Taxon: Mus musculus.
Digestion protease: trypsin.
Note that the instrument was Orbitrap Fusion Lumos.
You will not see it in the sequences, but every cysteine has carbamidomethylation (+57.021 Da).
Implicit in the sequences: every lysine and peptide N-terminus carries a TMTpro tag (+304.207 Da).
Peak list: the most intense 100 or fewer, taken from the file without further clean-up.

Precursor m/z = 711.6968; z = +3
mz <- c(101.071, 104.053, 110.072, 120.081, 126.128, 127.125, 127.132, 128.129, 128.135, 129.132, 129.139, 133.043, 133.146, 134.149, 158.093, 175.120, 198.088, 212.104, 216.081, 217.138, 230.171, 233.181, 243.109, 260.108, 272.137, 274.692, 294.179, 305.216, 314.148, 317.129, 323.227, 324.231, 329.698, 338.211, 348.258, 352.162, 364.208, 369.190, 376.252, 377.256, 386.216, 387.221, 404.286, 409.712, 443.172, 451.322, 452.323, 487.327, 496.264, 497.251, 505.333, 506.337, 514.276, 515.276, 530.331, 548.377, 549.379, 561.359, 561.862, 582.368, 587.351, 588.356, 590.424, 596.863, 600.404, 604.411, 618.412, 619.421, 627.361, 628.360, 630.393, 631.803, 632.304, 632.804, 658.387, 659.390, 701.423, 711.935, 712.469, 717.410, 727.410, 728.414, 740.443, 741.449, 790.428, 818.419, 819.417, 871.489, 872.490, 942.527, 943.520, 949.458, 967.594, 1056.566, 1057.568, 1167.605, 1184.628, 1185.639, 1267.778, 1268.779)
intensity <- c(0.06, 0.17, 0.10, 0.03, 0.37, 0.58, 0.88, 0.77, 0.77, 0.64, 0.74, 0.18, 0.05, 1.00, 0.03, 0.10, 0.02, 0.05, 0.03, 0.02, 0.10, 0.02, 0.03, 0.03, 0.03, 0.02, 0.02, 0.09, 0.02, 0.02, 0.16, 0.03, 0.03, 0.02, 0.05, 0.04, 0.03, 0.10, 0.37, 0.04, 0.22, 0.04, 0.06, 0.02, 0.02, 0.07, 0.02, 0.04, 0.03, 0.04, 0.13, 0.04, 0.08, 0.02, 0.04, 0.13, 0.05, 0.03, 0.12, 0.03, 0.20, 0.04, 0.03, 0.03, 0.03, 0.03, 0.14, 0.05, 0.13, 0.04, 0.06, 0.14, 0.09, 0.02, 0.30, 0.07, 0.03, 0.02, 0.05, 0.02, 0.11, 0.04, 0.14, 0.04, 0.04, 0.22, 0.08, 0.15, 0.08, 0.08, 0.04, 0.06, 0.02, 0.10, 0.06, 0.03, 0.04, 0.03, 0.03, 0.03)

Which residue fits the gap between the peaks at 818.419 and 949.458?
It works out to 131.039, which fits methionine (M) (residue mass 131.040).

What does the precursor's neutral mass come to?
It comes to 2132.069 Da, via (m/z − 1.00728) × 3.

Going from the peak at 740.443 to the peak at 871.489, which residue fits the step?
The separation is 131.046, consistent with methionine (M) at residue mass 131.040.

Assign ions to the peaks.
* 101.071 = immonium Q
* 104.053 = immonium M
* 126.128 = tag reporter
* 127.125 = tag reporter
* 127.132 = tag reporter
* 128.129 = tag reporter
* 128.135 = tag reporter
* 129.132 = tag reporter
* 129.139 = tag reporter
* 133.043 = immonium C(cam)
* 133.146 = tag reporter
* 134.149 = tag reporter
* 158.093 = y1-NH3
* 175.120 = y1
* 212.104 = int PN
* 243.109 = int QN
* 260.108 = int MQ
* 272.137 = y2-NH3
* 305.216 = cleaved tag
* 314.148 = int QNA
* 317.129 = int NAM
* 348.258 = a1
* 369.190 = y3-NH3
* 376.252 = b1
* 377.256 = b1 13C
* 386.216 = y3
* 387.221 = y3 13C
* 443.172 = int PGGAC
* 496.264 = y4-H2O
* 497.251 = y4-NH3
* 514.276 = y4
* 515.276 = y4 13C
* 530.331 = b3
* 587.351 = b4
* 588.356 = b4 13C
* 627.361 = y5
* 628.360 = y5 13C
* 630.393 = a5
* 658.387 = b5
* 659.390 = b5 13C
* 740.443 = y6
* 741.449 = y6 13C
* 790.428 = a6
* 818.419 = b6
* 819.417 = b6 13C
* 871.489 = y7
* 872.490 = y7 13C
* 942.527 = y8
* 949.458 = b7
* 1056.566 = y9
* 1057.568 = y9 13C
* 1167.605 = y10-NH3
* 1184.628 = y10
* 1185.639 = y10 13C

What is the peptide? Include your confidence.
1. APGGACMQNAMLLQPNR (99%)

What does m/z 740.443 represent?
m/z 740.443 corresponds to y6, i.e. the last 6 residues (LLQPNR), charge 1+.

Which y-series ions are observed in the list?
y1, y3, y4, y5, y6, y7, y8, y9 and y10.